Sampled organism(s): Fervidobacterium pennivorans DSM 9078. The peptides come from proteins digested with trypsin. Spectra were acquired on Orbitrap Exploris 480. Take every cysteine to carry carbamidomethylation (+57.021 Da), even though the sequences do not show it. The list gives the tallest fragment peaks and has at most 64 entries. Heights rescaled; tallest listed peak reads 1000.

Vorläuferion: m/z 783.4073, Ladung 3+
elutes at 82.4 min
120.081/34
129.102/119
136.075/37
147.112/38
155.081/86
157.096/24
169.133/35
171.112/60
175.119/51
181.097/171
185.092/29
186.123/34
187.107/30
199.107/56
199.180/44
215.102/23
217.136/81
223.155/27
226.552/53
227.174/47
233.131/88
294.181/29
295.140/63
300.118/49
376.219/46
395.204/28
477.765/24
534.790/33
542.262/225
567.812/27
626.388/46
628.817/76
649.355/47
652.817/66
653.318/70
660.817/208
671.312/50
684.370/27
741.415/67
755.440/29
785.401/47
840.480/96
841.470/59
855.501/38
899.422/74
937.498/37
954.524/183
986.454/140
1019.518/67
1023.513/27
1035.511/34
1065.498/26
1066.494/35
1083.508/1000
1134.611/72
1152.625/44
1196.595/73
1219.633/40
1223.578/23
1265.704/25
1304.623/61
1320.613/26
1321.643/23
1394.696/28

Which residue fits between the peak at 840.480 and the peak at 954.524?
Here the gap is 114.044, a match for asparagine (N) with its residue mass of 114.043.

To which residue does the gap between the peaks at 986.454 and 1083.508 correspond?
Gap 97.054: proline (P), residue mass 97.053.

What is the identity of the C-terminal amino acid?
Residue: arginine (R).

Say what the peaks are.
175.12 y1; 395.20 y3; 671.31 y5; 899.42 y7; 986.45 y8; 1083.51 y9; 1196.60 y10; 1394.70 y12; 171.11 b2; 626.39 b6; 741.42 b7; 840.48 b8; 954.52 b9; 477.77 b9^2; 1152.63 b11; 1265.70 b12; 1065.50 y9-H2O; 1066.49 y9-NH3; 937.50 b9-NH3; 1134.61 b11-H2O; 567.81 b11-H2O^2; 157.10 internal-PS-CO; 181.10 internal-PT-H2O; 185.09 internal-PS; 186.12 internal-GK; 187.11 internal-DV-CO; 199.11 internal-PT; 215.10 internal-DV; 300.12 internal-PSD; 120.08 immonium F; 136.08 immonium Y

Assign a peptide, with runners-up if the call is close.
#1 IGKIDVDVNPTIPSDLEFGYR (confidence 99%)

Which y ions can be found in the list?
y1, y3, y5, y7, y8, y9, y10 and y12.

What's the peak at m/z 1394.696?
m/z 1394.696 corresponds to y12, i.e. the last 12 residues (PTIPSDLEFGYR), charge 1+.

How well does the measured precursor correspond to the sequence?
The calculated m/z equals 783.4093; accordingly, the error equals -2.5 ppm.

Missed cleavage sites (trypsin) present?
1 found, after K3.